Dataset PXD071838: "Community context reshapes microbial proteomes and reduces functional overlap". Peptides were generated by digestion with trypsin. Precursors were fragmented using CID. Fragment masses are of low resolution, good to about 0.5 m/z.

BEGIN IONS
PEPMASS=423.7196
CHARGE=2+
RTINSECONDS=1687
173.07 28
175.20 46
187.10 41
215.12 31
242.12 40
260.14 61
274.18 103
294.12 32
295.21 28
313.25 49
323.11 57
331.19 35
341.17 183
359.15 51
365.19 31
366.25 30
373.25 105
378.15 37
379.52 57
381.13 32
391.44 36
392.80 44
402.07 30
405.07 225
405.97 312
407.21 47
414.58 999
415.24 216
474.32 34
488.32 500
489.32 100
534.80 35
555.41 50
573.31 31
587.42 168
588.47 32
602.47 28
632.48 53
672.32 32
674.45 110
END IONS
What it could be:
  N(deam)GSVDVVR: high
Elemental formula: C34H59N11O14; Calculated monoisotopic mass: 845.4243 Da; Mass error: +0.4 ppm; Cleavages seen: 6 of 7; From protein: NHL repeat-containing protein (SAMN02745229_03861, A0A1M6F7A3); Protein's organism: Butyrivibrio fibrisolvens; Observed mass: 845.425 Da
Peak identities: b2 = 173.07; y1 = 175.20; b3-H2O = 242.12; b3 = 260.14; y2 = 274.18; a4 = 331.19; b4-H2O = 341.17; b4 = 359.15; y3 = 373.25; p-H2O^2 = 414.58; b5 = 474.32; y4 = 488.32; y4 13C = 489.32; b6 = 573.31; y5 = 587.42; y5 13C = 588.47; b7 = 672.32; y6 = 674.45